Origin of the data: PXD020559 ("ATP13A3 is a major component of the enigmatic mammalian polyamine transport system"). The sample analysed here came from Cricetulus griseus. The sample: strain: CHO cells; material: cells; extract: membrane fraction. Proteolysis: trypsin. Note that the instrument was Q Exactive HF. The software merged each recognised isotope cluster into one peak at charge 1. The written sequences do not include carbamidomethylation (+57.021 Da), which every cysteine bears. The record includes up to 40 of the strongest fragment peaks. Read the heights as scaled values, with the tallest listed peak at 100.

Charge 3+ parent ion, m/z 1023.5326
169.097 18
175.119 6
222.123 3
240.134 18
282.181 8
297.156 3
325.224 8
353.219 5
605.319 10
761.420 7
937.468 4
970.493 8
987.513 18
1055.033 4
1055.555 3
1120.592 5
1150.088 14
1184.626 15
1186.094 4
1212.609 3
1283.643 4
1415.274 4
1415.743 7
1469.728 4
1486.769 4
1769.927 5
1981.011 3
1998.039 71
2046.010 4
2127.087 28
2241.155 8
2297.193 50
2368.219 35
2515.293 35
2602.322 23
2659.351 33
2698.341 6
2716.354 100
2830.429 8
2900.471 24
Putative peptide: APALGGSFAGIEPMGLLWALEPERPFWR
Confidence: 0.99
Modifications: none | Precursor mass error: +0.6 ppm | Precursor neutral mass: 3067.576 Da | Residues the ladder does not order: A1-P2, P13-M14, G15-L16, W18-E21, P22-E23, P25-W27
Matched peaks: 169.097 (b2), 175.119 (y1), 222.123 (b3-H2O), 240.134 (b3), 282.181 (PAL internal), 325.224 (a4), 353.219 (b4), 605.319 (y4), 761.420 (y5), 970.493 (y7-NH3), 987.513 (y7), 1055.033 (y17-H2O(2+)), 1120.592 (y18(2+)), 1184.626 (y20(2+)), 1212.609 (y9-NH3), 1283.643 (y10-NH3), 1469.728 (b16), 1486.769 (y11), 1769.927 (y14), 1981.011 (y16-NH3), 1998.039 (y16), 2127.087 (y17), 2297.193 (y19), 2368.219 (y20), 2515.293 (y21), 2602.322 (y22), 2659.351 (y23), 2698.341 (y24-H2O), 2716.354 (y24), 2900.471 (y26)